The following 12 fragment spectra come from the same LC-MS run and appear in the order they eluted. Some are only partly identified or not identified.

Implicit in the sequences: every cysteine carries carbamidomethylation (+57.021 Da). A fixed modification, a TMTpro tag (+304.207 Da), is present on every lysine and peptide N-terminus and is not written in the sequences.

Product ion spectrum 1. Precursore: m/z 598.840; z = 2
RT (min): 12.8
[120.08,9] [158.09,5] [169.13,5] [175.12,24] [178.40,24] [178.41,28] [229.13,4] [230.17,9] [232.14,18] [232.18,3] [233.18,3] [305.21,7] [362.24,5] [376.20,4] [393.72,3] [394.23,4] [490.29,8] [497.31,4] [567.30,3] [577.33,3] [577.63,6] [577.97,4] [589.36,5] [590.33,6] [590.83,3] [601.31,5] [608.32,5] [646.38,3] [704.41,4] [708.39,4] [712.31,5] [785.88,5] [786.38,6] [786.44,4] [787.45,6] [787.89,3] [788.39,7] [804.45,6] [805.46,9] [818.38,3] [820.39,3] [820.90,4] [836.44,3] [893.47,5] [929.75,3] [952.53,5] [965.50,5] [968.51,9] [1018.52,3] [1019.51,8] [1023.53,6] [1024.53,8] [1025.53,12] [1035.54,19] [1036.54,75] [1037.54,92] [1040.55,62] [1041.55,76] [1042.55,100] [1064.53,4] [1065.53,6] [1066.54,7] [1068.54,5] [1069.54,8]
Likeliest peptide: GQVGGTFAR
ID confidence: highly likely, 90%
Not ruled out: none found
Protein's organism: Homo sapiens
Neutral mass: 1195.665 Da
Fragment assignments: 120.08 (imm F), 158.09 (y1-NH3+), 175.12 (y1+), 229.13 (y2-NH3+), 305.21 (whole tag), 362.24 (b1+), 376.20 (y3-NH3+), 490.29 (b2+), 589.36 (b3+), 608.32 (y6+), 646.38 (b4+), 786.44 (b6-H2O+), 804.45 (b6+)

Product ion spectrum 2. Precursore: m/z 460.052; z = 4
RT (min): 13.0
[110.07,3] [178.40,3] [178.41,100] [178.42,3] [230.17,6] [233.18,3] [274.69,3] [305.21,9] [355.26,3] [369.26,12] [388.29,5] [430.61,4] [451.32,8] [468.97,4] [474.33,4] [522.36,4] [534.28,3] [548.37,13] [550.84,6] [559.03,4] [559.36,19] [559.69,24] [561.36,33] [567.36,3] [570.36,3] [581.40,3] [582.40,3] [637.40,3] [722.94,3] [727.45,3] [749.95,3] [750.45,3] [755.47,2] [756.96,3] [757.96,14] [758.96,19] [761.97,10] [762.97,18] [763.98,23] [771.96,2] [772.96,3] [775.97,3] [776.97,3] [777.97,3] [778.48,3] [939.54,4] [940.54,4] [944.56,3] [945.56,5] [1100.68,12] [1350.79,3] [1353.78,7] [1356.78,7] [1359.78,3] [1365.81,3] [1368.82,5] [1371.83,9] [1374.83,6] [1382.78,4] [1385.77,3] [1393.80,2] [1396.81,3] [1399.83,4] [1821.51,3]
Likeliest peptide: KPLGERPK
ID confidence: highly likely, 90%
Not ruled out: none found
Protein's organism: Homo sapiens
Neutral mass: 1836.179 Da
Fragment assignments: 274.69 (y2++), 305.21 (whole tag), 369.26 (b1++), 430.61 (b6+++), 451.32 (y1+), 474.33 (b3++), 548.37 (y2+), 550.84 (y7++), 567.36 (b5++), 1100.68 (y7+)

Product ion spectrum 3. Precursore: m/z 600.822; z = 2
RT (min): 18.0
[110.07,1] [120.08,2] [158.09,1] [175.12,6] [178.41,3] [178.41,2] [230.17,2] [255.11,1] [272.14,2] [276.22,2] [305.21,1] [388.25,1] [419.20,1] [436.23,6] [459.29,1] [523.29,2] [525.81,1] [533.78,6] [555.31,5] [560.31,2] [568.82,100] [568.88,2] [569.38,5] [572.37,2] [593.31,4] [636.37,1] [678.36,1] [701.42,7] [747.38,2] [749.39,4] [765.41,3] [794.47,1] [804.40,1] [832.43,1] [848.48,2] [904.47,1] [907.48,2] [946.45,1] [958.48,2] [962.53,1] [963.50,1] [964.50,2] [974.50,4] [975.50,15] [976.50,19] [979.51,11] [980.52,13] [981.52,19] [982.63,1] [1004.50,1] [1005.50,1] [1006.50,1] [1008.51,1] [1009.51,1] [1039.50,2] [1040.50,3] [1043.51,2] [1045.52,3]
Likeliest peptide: M[Oxidation]ALEFNR
ID confidence: highly likely, 90%
Not ruled out: none found
Protein's organism: Homo sapiens
Neutral mass: 1199.629 Da
Fragment assignments: 120.08 (imm F), 158.09 (y1-NH3+), 175.12 (y1+), 272.14 (y2-NH3+), 305.21 (whole tag), 419.20 (y3-NH3+), 436.23 (y3+), 459.29 (b2-CH4SO+), 523.29 (b2+), 568.82 (p-CH4SO++), 572.37 (b3-CH4SO+), 636.37 (b3+), 678.36 (y5+), 701.42 (b4-CH4SO+), 749.39 (y6+), 765.41 (b4+), 848.48 (b5-CH4SO+), 962.53 (b6-CH4SO+), 1008.51 (b6-H2O+), 1009.51 (b6-H2O+ isotope)

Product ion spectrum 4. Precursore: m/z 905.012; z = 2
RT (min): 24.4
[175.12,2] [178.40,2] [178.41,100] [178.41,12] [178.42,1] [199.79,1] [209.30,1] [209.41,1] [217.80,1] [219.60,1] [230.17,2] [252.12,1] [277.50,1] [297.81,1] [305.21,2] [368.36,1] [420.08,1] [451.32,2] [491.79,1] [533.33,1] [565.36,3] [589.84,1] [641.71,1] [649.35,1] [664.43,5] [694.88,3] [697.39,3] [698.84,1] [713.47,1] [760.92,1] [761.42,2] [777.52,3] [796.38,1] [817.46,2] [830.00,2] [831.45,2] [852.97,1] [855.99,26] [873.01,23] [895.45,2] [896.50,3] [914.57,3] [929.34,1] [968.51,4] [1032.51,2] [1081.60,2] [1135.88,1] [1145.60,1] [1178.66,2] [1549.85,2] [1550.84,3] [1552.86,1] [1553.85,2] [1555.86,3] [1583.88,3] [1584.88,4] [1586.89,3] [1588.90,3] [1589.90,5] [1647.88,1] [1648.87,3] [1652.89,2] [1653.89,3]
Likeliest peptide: SQEM[Oxidation]VHLVNK
ID confidence: highly likely, 90%
Not ruled out: none found
Protein's organism: Homo sapiens
Neutral mass: 1808.009 Da
Fragment assignments: 305.21 (whole tag), 451.32 (y1+), 565.36 (y2+), 649.35 (b3+), 664.43 (y3+), 777.52 (y4+), 796.38 (b4+), 831.45 (b5-CH4SO+), 873.01 (p-CH4SO++), 895.45 (b5+), 896.50 (p-NH3++), 914.57 (y5+), 968.51 (b6-CH4SO+), 1032.51 (b6+), 1081.60 (b7-CH4SO+), 1145.60 (b7+)

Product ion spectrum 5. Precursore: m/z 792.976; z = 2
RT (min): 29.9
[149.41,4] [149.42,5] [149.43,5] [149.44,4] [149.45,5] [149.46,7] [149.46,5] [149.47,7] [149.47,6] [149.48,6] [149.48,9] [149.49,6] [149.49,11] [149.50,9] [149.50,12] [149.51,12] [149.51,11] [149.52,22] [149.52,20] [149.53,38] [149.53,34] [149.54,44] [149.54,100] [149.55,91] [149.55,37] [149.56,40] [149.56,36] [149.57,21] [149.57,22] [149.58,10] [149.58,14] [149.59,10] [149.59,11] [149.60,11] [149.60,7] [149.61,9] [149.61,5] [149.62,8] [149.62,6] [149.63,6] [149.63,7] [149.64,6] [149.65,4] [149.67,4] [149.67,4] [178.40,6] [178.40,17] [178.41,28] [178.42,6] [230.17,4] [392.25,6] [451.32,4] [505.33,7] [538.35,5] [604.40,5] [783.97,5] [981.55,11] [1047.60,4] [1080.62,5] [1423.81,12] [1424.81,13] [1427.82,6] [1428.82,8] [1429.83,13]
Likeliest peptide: SLVGSEGLSK
ID confidence: highly likely, 90%
Not ruled out: none found
Protein's organism: Homo sapiens
Neutral mass: 1583.937 Da
Fragment assignments: 392.25 (b1+), 451.32 (y1+), 505.33 (b2+), 538.35 (y2+), 604.40 (b3+), 783.97 (p-H2O++), 981.55 (y7+), 1047.60 (b8+), 1080.62 (y8+)

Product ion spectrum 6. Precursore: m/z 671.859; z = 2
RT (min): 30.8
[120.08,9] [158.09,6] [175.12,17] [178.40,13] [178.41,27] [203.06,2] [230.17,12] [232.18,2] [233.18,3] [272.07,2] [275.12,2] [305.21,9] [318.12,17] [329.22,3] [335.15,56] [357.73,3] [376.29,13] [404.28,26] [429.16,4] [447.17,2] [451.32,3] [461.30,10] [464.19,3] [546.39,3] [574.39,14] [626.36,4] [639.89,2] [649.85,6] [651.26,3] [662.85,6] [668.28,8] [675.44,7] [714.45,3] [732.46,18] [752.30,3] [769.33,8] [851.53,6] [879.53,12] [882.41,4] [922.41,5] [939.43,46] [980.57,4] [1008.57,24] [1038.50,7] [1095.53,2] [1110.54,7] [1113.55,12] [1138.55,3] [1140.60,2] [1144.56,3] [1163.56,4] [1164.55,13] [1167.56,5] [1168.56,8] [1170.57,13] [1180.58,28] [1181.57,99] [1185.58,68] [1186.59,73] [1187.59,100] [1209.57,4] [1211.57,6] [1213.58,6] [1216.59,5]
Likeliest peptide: VGLTGFECR
ID confidence: almost certain, 99%
Not ruled out: none found
Protein's organism: Homo sapiens
Neutral mass: 1341.703 Da
Fragment assignments: 120.08 (imm F), 158.09 (y1-NH3+), 175.12 (y1+), 305.21 (whole tag), 318.12 (y2-NH3+), 335.15 (y2+), 376.29 (a1+), 404.28 (b1+), 447.17 (y3-NH3+), 461.30 (b2+), 464.19 (y3+), 546.39 (a3+), 574.39 (b3+), 651.26 (y5-NH3+), 662.85 (p-H2O++), 668.28 (y5+), 675.44 (b4+), 714.45 (b5-H2O+), 732.46 (b5+), 752.30 (y6-NH3+), 769.33 (y6+), 851.53 (a6+), 879.53 (b6+), 882.41 (y7+), 922.41 (y8-NH3+), 939.43 (y8+), 980.57 (a7+), 1008.57 (b7+)

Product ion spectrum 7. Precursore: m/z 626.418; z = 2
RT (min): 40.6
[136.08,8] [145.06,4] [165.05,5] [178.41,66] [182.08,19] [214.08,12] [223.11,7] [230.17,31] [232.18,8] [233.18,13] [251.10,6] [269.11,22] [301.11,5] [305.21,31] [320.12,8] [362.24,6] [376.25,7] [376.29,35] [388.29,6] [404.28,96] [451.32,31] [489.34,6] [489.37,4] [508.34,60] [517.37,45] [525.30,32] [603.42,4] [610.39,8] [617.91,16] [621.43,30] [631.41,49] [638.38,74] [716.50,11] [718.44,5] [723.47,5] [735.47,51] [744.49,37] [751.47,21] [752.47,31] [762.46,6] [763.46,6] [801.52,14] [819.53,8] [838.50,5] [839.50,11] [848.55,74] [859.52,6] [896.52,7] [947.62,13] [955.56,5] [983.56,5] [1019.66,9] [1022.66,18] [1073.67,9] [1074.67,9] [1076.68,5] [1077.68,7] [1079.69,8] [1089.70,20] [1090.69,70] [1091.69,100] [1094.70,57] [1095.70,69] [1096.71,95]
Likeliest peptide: VLGGLGK
ID confidence: highly likely, 90%
Not ruled out: none found
Protein's organism: Homo sapiens
Neutral mass: 1250.821 Da
Fragment assignments: 305.21 (whole tag), 376.29 (a1+), 404.28 (b1+), 451.32 (y1+), 489.37 (a2+), 508.34 (y2+), 517.37 (b2+), 603.42 (y3-H2O+), 617.91 (p-NH3++), 621.43 (y3+), 631.41 (b4+), 716.50 (a5+), 718.44 (y5-NH3+), 735.47 (y5+), 744.49 (b5+), 801.52 (b6+), 848.55 (y6+)

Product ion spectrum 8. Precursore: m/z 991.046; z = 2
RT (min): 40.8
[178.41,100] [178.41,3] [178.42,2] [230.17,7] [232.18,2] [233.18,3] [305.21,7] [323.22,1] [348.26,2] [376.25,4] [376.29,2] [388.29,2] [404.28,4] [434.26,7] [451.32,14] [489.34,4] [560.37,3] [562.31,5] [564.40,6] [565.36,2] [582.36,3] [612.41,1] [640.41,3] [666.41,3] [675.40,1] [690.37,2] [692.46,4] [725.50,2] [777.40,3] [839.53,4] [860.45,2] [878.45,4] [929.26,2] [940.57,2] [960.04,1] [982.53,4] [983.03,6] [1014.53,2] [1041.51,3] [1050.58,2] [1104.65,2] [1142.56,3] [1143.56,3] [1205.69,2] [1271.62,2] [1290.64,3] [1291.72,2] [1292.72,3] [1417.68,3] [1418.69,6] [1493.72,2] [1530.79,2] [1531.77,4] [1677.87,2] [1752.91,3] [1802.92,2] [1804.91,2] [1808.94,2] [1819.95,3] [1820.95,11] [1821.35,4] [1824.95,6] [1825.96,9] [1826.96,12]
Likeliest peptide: EQQSTYTFQLK
ID confidence: almost certain, 99%
Not ruled out: none found
Protein's organism: Homo sapiens
Neutral mass: 1980.077 Da
Fragment assignments: 305.21 (whole tag), 434.26 (b1+), 451.32 (y1+), 562.31 (b2+), 564.40 (y2+), 690.37 (b3+), 692.46 (y3+), 777.40 (b4+), 839.53 (y4+), 860.45 (b5-H2O+), 878.45 (b5+), 940.57 (y5+), 982.53 (p-NH3++), 983.03 (p-NH3++ isotope), 1041.51 (b6+), 1142.56 (b7+), 1143.56 (b7+ isotope), 1271.62 (b8-H2O+), 1291.72 (y8+), 1292.72 (y8+ isotope), 1417.68 (b9+)

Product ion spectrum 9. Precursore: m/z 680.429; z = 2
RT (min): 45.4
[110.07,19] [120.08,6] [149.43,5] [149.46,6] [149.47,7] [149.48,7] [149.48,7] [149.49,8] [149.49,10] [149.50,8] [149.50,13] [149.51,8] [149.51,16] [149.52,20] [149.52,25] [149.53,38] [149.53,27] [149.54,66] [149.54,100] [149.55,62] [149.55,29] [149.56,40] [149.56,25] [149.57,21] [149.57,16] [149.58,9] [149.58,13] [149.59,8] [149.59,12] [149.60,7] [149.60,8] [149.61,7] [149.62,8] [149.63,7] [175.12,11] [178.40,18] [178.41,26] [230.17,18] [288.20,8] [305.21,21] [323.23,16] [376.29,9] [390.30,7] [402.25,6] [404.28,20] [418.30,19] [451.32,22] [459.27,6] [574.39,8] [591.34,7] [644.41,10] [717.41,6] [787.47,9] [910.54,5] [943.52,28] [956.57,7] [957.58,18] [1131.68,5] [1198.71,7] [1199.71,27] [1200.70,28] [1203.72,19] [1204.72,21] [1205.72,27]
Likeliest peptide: VGLSTFK
ID confidence: more likely than not, 80%
Not ruled out: none found
Neutral mass: 1358.843 Da
Fragment assignments: 120.08 (imm F), 305.21 (whole tag), 376.29 (a1+), 404.28 (b1+), 451.32 (y1+), 574.39 (b3+), 956.57 (y6+)

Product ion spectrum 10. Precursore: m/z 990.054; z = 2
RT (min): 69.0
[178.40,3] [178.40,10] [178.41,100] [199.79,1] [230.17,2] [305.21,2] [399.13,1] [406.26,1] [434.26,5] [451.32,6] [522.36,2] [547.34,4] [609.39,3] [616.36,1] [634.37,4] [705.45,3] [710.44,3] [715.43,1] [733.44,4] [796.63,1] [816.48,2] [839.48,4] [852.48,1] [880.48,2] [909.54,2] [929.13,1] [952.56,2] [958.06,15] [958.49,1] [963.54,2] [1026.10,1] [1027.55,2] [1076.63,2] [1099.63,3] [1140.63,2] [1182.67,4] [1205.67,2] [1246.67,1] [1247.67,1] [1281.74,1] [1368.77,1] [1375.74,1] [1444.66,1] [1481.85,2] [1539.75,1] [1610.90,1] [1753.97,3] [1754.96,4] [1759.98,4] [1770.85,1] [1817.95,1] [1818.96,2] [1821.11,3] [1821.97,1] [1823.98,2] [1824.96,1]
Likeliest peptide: ELSVM[Oxidation]FIETSAK
ID confidence: almost certain, 99%
Not ruled out: none found
Protein's organism: Homo sapiens
Neutral mass: 1978.093 Da
Fragment assignments: 305.21 (whole tag), 406.26 (a1+), 434.26 (b1+), 451.32 (y1+), 522.36 (y2+), 547.34 (b2+), 609.39 (y3+), 616.36 (b3-H2O+), 634.37 (b3+), 705.45 (a4+), 710.44 (y4+), 715.43 (b4-H2O+), 733.44 (b4+), 816.48 (b5-CH4SO+), 839.48 (y5+), 852.48 (a5+), 880.48 (b5+), 952.56 (y6+), 958.06 (p-CH4SO++), 963.54 (b6-CH4SO+), 1027.55 (b6+), 1076.63 (b7-CH4SO+), 1099.63 (y7+), 1140.63 (b7+), 1182.67 (y8-CH4SO+), 1205.67 (b8-CH4SO+), 1246.67 (y8+), 1247.67 (y8+ isotope), 1281.74 (y9-CH4SO+), 1368.77 (y10-CH4SO+), 1481.85 (y11-CH4SO+)

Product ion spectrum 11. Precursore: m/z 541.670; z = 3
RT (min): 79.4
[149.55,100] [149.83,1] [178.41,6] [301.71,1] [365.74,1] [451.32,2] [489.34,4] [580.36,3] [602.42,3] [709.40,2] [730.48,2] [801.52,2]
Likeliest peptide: ALLQALEEK
ID confidence: highly likely, 90%
Not ruled out: none found
Protein's organism: Homo sapiens
Neutral mass: 1621.988 Da
Fragment assignments: 451.32 (y1+), 489.34 (b2+), 580.36 (y2+), 602.42 (b3+), 709.40 (y3+), 730.48 (b4+), 801.52 (b5+)

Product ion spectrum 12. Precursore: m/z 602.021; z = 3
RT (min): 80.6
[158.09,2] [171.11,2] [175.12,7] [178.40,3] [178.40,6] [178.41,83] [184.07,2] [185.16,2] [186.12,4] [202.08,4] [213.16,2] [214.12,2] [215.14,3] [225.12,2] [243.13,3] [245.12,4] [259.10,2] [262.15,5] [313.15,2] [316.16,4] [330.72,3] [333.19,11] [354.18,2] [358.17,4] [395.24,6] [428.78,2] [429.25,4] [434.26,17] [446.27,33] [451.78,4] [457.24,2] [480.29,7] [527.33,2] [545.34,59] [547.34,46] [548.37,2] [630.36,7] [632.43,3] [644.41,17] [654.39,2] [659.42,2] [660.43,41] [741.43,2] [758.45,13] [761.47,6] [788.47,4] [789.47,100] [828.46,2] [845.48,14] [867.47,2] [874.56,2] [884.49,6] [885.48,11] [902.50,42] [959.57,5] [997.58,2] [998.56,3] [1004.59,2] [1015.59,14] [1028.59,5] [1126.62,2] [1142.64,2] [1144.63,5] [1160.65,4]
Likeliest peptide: ELLELGSNVVIASR
ID confidence: almost certain, 99%
Not ruled out: none found
Protein's organism: Homo sapiens
Neutral mass: 1803.041 Da
Fragment assignments: 158.09 (y1-NH3+), 171.11 (int LG), 175.12 (y1+), 184.07 (int SN-H2O), 185.16 (int VI-CO), 186.12 (int NV-CO), 202.08 (int SN), 213.16 (int VI), 214.12 (int NV), 215.14 (int LE-CO), 225.12 (int LE-H2O), 243.13 (int LE), 245.12 (y2-NH3+), 259.10 (int GSN), 262.15 (y2+), 316.16 (y3-NH3+), 333.19 (y3+), 358.17 (int GSNV), 429.25 (y4-NH3+), 434.26 (b1+), 446.27 (y4+), 527.33 (y5-H2O+), 545.34 (y5+), 547.34 (b2+), 632.43 (a3+), 644.41 (y6+), 660.43 (b3+), 741.43 (y7-NH3+), 758.45 (y7+), 761.47 (a4+), 789.47 (b4+), 828.46 (y8-NH3+), 845.48 (y8+), 884.49 (y9-H2O+), 885.48 (y9-NH3+), 902.50 (y9+), 959.57 (b6+), 997.58 (y10-H2O+), 998.56 (y10-NH3+), 1015.59 (y10+), 1028.59 (b7-H2O+), 1126.62 (y11-H2O+), 1142.64 (b8-H2O+), 1144.63 (y11+), 1160.65 (b8+)

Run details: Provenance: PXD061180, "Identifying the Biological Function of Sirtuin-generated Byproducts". The sample was sourced from Homo sapiens. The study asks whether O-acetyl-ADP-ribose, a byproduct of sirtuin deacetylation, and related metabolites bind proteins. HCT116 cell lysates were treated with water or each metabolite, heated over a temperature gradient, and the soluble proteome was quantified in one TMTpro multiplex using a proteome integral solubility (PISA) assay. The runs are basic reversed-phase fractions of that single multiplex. Conditions of this sample: strain: HCT116; material: cell lysate; extract: soluble fraction after 48-58 °C heat gradient; multiplexed treatments: water control, O-acetyl-ADP-ribose, ADP-ribose, nicotinamide, NAD, AMP (1 mM each). The digesting enzyme was trypsin. These are HCD spectra acquired on Orbitrap Fusion Lumos.